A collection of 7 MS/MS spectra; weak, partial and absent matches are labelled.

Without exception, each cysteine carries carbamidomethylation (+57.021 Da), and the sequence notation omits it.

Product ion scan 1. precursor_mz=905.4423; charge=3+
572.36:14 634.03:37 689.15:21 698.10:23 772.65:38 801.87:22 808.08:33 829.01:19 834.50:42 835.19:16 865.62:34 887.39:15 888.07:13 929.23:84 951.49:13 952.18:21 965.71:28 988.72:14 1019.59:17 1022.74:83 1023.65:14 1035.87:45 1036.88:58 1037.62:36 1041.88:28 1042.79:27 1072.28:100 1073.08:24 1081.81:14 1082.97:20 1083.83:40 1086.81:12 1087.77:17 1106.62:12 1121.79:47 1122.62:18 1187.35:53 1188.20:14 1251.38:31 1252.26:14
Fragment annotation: 634.03 y11²⁺ | 698.10 y12²⁺ | 808.08 y14²⁺ | 865.62 y15²⁺ | 965.71 y17²⁺ | 1022.74 y18²⁺ | 1072.28 y19²⁺ | 1121.79 y20²⁺ | 1187.35 y21²⁺ | 1251.38 y22²⁺ | 834.50 y22³⁺ | 572.36 b5
Peptide call: NVQMVVNEADGYQPHIIAPENGYR
Conf.: probable
Also possible: -
Modified residues: none | Taxon: Chlamydomonas reinhardtii

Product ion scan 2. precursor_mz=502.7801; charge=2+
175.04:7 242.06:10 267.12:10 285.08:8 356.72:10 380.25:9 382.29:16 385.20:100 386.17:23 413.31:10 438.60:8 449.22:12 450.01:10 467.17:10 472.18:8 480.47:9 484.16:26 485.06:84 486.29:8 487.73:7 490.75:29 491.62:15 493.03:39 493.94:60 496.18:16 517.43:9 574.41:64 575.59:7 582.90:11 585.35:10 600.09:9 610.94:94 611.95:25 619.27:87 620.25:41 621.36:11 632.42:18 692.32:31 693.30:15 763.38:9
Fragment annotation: no ion series assigned
Peptide call: none found

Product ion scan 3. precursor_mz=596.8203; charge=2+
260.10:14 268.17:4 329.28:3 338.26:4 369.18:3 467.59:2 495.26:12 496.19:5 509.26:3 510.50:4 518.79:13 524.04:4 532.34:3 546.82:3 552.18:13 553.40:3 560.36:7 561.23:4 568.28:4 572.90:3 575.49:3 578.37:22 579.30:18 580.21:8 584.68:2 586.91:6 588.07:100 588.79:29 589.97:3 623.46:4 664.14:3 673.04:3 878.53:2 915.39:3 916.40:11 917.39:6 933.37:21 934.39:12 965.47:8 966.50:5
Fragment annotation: 260.10 y2 | 878.53 y7 | 965.47 y8 | 933.37 b8 | 915.39 b8-H2O | 916.40 b8-NH3 | 588.07 precursor-H2O²⁺ | 588.79 precursor-NH3²⁺ | 917.39 b8-NH3+i | 934.39 b8+i | 966.50 y8+i
Peptide call: QVSSYRPDLK
Conf.: favoured
Also possible: -

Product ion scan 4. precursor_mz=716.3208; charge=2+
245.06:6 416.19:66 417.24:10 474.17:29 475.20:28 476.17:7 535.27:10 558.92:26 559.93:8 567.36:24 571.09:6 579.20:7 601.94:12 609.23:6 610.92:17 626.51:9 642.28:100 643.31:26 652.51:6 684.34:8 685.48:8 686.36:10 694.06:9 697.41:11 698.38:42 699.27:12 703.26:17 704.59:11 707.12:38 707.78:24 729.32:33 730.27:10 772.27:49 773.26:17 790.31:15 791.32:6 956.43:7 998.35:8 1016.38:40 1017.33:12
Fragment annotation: no ion series assigned
Peptide call: no peptide assigned

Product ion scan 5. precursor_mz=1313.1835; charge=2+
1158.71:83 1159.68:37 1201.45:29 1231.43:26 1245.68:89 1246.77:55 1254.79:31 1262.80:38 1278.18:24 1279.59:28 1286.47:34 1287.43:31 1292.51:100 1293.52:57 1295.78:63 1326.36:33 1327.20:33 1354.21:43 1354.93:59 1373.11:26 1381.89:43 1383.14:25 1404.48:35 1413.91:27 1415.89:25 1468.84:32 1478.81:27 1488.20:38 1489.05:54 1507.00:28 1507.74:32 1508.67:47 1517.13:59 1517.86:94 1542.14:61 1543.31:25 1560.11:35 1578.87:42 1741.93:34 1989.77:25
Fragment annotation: no ion series assigned
Peptide call: unknown

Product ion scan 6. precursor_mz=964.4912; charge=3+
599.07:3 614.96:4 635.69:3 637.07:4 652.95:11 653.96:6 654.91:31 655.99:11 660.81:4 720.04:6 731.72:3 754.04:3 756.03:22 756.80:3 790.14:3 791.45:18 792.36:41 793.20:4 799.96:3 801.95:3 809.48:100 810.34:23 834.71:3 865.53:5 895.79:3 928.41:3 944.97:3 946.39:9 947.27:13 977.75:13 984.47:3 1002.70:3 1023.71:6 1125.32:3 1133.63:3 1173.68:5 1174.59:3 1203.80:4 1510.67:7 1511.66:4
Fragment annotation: no ion series assigned
Peptide call: no confident match

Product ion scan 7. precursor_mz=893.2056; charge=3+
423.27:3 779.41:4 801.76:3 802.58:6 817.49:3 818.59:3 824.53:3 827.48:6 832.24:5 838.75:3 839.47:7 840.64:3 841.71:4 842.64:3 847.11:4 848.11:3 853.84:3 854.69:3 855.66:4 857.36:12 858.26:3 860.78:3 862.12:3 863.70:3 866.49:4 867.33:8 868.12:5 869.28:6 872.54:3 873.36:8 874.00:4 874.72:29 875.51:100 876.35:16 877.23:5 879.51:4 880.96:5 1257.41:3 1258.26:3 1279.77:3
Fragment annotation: no ion series assigned
Peptide call: no peptide assigned

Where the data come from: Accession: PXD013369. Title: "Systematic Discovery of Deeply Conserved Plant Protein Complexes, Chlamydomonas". Sample: Chlamydomonas reinhardtii. The protease here was trypsin. Fragment m/z values are accurate only to about 0.5.